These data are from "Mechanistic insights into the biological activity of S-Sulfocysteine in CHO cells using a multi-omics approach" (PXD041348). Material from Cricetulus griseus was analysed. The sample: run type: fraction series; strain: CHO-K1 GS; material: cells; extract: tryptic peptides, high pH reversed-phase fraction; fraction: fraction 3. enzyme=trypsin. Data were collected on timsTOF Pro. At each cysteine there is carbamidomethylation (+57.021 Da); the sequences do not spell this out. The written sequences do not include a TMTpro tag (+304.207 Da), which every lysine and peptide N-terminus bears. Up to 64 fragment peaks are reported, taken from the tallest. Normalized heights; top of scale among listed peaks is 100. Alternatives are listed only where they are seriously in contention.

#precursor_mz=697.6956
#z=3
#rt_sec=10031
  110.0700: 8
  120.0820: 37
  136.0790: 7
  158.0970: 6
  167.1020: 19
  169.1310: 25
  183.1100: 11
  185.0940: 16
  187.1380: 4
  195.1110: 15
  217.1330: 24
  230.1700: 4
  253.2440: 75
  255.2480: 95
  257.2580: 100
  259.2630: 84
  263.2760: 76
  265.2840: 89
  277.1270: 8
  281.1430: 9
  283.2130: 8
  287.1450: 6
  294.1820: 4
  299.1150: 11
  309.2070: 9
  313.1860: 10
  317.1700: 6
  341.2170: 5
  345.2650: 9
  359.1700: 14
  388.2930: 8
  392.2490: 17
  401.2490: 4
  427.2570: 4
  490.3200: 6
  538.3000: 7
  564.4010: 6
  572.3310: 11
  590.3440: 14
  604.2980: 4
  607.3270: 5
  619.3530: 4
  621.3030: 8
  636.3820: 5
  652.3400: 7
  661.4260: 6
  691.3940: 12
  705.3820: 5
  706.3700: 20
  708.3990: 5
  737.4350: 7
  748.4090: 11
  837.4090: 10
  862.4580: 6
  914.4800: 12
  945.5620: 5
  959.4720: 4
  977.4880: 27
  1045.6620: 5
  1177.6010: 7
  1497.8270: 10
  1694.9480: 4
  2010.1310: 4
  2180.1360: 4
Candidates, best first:
#1 SPTTGNDLSPPVPFNLM (0.95)
Elemental formula: C87[13C]7H148N20[15N]2O29S; Precursor error: -1.4 ppm; Explained intensity: 15%; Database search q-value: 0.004; Termini: one end was not made by the enzyme
Fragment assignments:
m/z 120.0820: imm F
m/z 392.2490: b1
m/z 572.3310: b3-H2O
m/z 590.3440: b3
m/z 621.3030: y5
m/z 691.3940: b4
m/z 748.4090: b5
m/z 862.4580: b6
m/z 914.4800: y8
m/z 959.4720: b7-H2O
m/z 977.4880: b7
m/z 1177.6010: b9